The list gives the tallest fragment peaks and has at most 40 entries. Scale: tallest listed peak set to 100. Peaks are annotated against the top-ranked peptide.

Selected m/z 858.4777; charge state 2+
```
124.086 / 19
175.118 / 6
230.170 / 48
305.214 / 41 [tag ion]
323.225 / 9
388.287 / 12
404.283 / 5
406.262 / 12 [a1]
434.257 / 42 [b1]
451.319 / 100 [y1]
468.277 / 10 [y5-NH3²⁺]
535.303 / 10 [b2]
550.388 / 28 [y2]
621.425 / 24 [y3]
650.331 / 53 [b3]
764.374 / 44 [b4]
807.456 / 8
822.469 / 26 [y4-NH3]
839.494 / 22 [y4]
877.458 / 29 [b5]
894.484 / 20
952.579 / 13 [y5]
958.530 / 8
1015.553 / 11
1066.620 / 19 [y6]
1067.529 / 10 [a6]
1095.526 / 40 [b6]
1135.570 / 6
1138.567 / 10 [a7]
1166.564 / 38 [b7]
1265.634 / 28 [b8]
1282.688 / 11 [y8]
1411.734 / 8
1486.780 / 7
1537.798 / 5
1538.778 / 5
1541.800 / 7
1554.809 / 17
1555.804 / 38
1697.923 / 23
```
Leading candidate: [+304.2071]-ETDNLW[+31.9898]AVK[+304.2071] - 0.90
Chemical formula: C64[13C]14H124N14[15N]4O24
Error: +1.3 ppm
Matched intensity: 70%
Source protein: Intermembrane lipid transfer protein VPS13C (Vps13c, Q8BX70)
Location: 2229-2237
Observed mass: 1714.941 Da

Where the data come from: The sample was taken from Mus musculus. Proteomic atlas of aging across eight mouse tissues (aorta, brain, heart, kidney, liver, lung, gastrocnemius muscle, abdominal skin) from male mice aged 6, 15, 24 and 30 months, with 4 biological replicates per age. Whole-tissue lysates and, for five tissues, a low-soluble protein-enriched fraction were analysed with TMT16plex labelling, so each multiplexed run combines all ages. Sample details: strain: C57BL/6J; genotype: wild type; mixed in run: ages 6, 15, 24 and 30 months. Digest: trypsin. Instrument: Orbitrap Fusion Lumos.